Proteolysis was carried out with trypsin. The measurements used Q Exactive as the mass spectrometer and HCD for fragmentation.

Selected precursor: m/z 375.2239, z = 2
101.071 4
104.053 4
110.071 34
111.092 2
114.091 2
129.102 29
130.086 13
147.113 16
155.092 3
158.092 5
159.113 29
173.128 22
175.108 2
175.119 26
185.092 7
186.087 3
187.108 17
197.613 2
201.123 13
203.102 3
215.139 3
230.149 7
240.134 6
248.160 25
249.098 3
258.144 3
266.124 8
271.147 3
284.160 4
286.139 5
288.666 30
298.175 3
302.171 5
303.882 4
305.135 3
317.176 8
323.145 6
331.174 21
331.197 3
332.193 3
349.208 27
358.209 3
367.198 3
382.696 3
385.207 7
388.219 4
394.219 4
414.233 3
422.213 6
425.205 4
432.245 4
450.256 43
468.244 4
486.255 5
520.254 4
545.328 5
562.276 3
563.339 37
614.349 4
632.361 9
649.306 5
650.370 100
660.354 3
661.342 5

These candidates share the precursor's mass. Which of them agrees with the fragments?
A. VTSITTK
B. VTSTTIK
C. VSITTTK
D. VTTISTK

Chosen: C (VSITTTK).

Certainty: 0.99
Fragment annotation:
* 147.113 = y1
* 248.160 = y2
* 349.208 = y3
* 450.256 = y4
* 563.339 = y5
* 650.370 = y6
* 187.108 = b2
* 129.102 = y1-H2O
* 130.086 = y1-NH3
* 230.149 = y2-H2O
* 331.197 = y3-H2O
* 432.245 = y4-H2O
* 545.328 = y5-H2O
* 632.361 = y6-H2O
* 317.176 = y6-NH3++
* 159.113 = a2
* 173.128 = int SI-CO
* 175.108 = int TT-CO
* 185.092 = int TT-H2O
* 201.123 = int SI
* 203.102 = int TT
* 215.139 = int IT
* 284.160 = int SIT-H2O
* 302.171 = int SIT